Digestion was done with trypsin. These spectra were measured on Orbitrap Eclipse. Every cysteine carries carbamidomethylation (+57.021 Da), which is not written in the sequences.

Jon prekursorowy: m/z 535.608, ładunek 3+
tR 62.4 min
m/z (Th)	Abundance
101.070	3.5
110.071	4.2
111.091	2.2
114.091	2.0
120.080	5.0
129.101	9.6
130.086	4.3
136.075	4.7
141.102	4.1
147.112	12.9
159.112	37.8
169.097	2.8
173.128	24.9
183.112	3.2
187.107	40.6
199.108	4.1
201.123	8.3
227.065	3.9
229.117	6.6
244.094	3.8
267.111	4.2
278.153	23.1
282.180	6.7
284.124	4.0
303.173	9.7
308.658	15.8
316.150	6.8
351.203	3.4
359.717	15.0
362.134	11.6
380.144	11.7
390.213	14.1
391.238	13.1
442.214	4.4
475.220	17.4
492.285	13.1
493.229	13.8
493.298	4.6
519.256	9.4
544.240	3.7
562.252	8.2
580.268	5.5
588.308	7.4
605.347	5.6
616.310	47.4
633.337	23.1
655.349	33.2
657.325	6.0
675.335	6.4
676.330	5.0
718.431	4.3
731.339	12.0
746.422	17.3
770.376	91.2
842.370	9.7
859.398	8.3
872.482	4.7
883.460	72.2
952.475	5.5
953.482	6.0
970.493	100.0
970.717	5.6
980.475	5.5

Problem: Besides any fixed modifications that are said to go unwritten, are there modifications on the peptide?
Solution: None.

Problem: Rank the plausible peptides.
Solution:
#1 GPLHEVLQDPEGWK (prob. 99%)

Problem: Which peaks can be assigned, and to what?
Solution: imm(Q) (101.070), imm(H) (110.071), y1-H2O (129.101), y1-NH3 (130.086), y1 (147.112), int. PEG (284.124), y5++ (308.658), y3 (390.213), y4 (519.256), y5 (616.310), b6 (633.337), y6 (731.339), b7 (746.422), y7-NH3 (842.370), y7 (859.398)
Probably co-isolated: VSIDYTIMK (2+), giving b2 (187.107), y2 (278.153), y3 (391.238), y4 (492.285), y5 (655.349), y6 (770.376), y7 (883.460), y8 (970.493)